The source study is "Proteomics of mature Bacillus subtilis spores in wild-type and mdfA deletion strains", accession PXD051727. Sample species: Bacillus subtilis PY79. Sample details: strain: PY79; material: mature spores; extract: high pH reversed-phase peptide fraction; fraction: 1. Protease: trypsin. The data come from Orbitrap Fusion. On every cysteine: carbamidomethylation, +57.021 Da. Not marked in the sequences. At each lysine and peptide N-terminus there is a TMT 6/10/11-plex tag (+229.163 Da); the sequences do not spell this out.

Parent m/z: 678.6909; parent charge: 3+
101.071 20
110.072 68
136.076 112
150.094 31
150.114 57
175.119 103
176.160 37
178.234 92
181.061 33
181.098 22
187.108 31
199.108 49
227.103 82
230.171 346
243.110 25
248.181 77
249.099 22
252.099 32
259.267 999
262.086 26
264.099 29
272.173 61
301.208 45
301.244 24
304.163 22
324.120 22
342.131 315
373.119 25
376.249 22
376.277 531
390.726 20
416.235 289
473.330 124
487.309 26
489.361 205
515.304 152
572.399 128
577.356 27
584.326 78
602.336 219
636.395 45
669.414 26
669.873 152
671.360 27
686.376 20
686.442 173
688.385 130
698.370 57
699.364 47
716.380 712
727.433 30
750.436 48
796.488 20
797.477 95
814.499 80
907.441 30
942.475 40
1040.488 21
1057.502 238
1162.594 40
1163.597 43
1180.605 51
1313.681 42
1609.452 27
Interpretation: ADVSNPEDVQNM[Oxidation]IK
Certainty: 0.99
Alternatives: none
Formula: C80[13C]8H146N20[15N]2O30S | Theoretical neutral mass: 2033.0505 Da | Mass error: +0.2 ppm | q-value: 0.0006 | Protein's organism: Bacillus subtilis | Precursor neutral mass: 2033.051 Da | Stretches of unproven order: P6-E7, V9-Q10
Ions assigned:
101.071 20 imm. Q
110.072 68 ?
136.076 112 ?
150.094 31 ?
150.114 57 ?
175.119 103 ?
176.160 37 ?
178.234 92 ?
181.061 33 ?
181.098 22 ?
187.108 31 internal VS
199.108 49 internal PE-CO
227.103 82 internal PE
230.171 346 whole tag
243.110 25 internal QN
248.181 77 ?
249.099 22 ?
252.099 32 ?
259.267 999 ?
262.086 26 internal NM[Oxidation]
264.099 29 ?
272.173 61 ?
301.208 45 b1
301.244 24 ?
304.163 22 ?
324.120 22 internal PED-H2O
342.131 315 internal PED
373.119 25 ?
376.249 22 ?
376.277 531 y1
390.726 20 ?
416.235 289 b2
473.330 124 ?
487.309 26 a3
489.361 205 y2
515.304 152 b3
572.399 128 y3-CH4SO
577.356 27 ?
584.326 78 b4-H2O
602.336 219 b4
636.395 45 y3
669.414 26 ?
669.873 152 ?
671.360 27 ?
686.376 20 ?
686.442 173 y4-CH4SO
688.385 130 a5
698.370 57 b5-H2O
699.364 47 ?
716.380 712 b5
727.433 30 ?
750.436 48 y4
796.488 20 ?
797.477 95 ?
814.499 80 y5-CH4SO
907.441 30 ?
942.475 40 b7
1040.488 21 ?
1057.502 238 b8
1162.594 40 ?
1163.597 43 ?
1180.605 51 ?
1313.681 42 ?
1609.452 27 ?